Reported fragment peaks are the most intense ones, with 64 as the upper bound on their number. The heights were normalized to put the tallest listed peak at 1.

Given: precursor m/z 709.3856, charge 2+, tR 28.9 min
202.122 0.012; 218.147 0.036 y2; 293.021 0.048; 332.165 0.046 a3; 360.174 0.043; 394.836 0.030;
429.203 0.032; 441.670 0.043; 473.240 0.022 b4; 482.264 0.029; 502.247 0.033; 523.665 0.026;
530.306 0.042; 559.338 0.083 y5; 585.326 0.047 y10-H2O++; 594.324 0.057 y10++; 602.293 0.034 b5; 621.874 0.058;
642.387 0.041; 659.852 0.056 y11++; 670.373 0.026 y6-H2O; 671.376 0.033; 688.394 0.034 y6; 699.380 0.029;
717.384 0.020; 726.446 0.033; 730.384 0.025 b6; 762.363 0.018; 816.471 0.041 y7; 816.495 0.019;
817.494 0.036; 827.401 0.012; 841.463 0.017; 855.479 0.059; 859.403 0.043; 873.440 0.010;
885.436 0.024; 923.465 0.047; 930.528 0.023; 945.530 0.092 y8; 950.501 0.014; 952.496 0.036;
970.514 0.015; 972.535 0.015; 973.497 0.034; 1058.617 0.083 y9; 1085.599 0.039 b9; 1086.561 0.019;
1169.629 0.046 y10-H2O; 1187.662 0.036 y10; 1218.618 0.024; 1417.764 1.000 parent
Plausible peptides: {"VMELEKEILDAK": "secure"}
Mods: none
Elemental formula: C62H108N14O21S
Precursor mass error: +2.3 ppm
Intensity explained: 64%
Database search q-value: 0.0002
Observed mass: 1416.757 Da
Residues whose order the peaks leave open: A11-K12

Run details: Source organism: Nicotiana benthamiana. Recorded for this sample: material: leaf; treatment: TurboID-EYFP-p14 (bait); extract: streptavidin enrichment of biotinylated proteins; dose: 200 µM biotin; time: 40 h post-infiltration plus 6 h biotin; method: timsTOF Pro 2, DDA. Cleavage enzyme: trypsin.